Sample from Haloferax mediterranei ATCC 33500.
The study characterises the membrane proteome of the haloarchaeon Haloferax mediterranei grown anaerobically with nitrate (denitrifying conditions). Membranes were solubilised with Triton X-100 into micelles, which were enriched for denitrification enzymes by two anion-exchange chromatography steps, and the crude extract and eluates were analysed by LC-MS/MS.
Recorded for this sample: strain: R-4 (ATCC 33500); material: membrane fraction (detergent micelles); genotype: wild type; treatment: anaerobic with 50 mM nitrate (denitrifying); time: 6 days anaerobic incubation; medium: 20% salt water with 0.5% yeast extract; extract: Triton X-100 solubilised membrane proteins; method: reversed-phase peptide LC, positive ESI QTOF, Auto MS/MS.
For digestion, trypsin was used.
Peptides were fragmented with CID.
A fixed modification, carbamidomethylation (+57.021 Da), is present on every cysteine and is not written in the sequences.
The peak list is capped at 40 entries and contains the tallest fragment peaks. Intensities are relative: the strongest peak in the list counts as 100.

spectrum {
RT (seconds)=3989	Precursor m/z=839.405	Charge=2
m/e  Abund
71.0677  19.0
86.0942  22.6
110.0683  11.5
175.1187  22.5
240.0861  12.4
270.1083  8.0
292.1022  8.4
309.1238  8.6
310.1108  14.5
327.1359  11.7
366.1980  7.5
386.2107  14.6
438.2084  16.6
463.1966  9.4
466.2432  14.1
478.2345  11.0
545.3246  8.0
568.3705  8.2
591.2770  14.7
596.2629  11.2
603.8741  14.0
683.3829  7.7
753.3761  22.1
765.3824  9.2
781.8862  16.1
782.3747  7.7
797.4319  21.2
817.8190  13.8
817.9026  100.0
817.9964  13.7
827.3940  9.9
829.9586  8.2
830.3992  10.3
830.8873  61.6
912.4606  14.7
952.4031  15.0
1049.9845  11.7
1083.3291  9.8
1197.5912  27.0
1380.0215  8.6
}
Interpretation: DGHK(carb)DVADAFLQYR (prob. 0.90)
PTMs: carbamylation on K4
Chemical formula: C73H108N22O24
Bond coverage: 9 of 13
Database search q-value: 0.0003
Species: Haloferax mediterranei
Order not shown by the fragments: D5-A7, F10-L11, Q12-Y13
What each peak is: 86.09 immonium L/I, 175.12 y1, 292.10 b3-H2O, 310.11 b3, 463.20 b4-H2O, 466.24 y3, 753.38 y12^2, 781.89 y13^2, 797.43 y6, 830.40 p-H2O^2, 830.89 p-NH3^2, 912.46 y7, 952.40 b9, 1197.59 y10